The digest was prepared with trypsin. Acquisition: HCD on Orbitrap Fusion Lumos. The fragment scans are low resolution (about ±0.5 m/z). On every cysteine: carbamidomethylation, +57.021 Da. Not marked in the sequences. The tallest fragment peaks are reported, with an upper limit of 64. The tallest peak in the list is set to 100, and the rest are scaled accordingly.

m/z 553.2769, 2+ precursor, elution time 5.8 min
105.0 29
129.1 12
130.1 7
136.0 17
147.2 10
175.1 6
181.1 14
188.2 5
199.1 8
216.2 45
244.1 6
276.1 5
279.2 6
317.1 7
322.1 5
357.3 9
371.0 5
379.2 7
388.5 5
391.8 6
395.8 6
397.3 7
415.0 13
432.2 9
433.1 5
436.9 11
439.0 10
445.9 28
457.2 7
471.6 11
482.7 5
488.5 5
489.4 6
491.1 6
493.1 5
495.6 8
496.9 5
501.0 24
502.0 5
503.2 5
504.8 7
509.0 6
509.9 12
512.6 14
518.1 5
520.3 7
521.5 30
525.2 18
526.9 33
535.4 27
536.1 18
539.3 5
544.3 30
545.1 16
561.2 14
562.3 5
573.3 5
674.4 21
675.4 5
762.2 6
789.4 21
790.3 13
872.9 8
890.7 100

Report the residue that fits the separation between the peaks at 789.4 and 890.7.
Difference 101.3, in line with threonine (T) (residue mass 101.0).

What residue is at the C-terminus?
The residue is lysine (K).

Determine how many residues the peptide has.
Number of residues: 9.

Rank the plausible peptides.
SQTDIEREK - almost certain, 99%

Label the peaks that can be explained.
890.7 (y7) | 216.2 (b2) | 445.9 (y7++) | 789.4 (y6) | 674.4 (y5 or b6) | 561.2 (y4) | 790.3 (y6 M+1) | 509.9 (y8++) | 129.1 (y1-H2O) | 147.2 (y1) | 432.2 (y3 or b4) | 199.1 (b2-NH3) | 317.1 (b3) | 562.3 (y4 M+1) | 276.1 (y2) | 188.2 (a2)

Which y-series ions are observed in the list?
y1, y2, y4, y6, y7 and y8.